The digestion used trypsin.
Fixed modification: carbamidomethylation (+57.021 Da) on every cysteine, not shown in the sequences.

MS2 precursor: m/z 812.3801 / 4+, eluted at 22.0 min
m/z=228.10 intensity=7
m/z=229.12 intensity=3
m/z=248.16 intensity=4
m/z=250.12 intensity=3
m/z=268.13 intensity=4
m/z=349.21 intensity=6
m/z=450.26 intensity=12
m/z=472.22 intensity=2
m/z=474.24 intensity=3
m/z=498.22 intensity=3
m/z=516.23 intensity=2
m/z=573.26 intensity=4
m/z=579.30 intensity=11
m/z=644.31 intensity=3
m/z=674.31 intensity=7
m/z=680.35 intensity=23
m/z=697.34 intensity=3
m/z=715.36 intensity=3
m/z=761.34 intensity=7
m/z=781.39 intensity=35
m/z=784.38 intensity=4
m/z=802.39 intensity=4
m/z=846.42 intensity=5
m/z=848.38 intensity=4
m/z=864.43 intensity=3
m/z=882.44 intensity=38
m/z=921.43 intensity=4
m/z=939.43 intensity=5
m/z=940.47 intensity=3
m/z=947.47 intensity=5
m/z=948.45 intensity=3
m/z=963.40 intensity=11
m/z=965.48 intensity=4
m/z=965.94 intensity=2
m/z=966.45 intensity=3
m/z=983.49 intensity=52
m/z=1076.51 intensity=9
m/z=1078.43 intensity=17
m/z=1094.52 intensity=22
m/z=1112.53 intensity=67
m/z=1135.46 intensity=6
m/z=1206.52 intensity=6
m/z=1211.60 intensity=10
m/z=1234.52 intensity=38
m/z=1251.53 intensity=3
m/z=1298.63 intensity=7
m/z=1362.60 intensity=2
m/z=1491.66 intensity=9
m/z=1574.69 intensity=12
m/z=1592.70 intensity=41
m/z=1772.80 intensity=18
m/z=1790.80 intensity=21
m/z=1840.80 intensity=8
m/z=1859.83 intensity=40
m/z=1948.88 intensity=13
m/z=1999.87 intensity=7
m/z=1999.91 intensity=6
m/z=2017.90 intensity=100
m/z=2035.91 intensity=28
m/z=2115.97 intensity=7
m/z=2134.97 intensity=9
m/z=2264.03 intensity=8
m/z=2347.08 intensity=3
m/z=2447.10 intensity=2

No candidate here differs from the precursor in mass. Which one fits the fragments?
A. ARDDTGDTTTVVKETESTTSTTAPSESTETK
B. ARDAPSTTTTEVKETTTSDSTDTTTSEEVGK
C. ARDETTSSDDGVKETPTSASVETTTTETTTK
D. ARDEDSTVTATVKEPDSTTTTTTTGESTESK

C: ARDETTSSDDGVKETPTSASVETTTTETTTK. Matched b and y ions by option: 1 for A, 2 for B, 28 for C and 2 for D.

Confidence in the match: 99%
Fragment annotation: 2017.90 -> b(20)-18, 1112.53 -> y(10), 983.49 -> y(9), 1592.70 -> b(15), 1859.83 -> b(18)-18, 1234.52 -> b(12), 882.44 -> y(8), 781.39 -> y(7), 2035.91 -> b(20), 680.35 -> y(6), 1094.52 -> y(10)-18, 1790.80 -> b(17), 1772.80 -> b(17)-18, 1078.43 -> b(10), 1948.88 -> b(19), 450.26 -> y(4), 1574.69 -> b(15)-18, 579.30 -> y(5), 963.40 -> b(9), 1211.60 -> y(11), 2134.97 -> b(21), 1491.66 -> b(14), 2264.03 -> b(22), 761.34 -> b(7), 228.10 -> b(4)-17^2+, 674.31 -> b(6), 1298.63 -> y(12), 1135.46 -> b(11), 349.21 -> y(3), 1206.52 -> a(12), 939.43 -> b(18)^2+, 965.48 -> y(9)-18, 248.16 -> y(2), 848.38 -> b(8), 573.26 -> b(5), 229.12 -> int. VE, 864.43 -> y(8)-18, 472.22 -> b(4), 965.94 -> b(19)-18^2+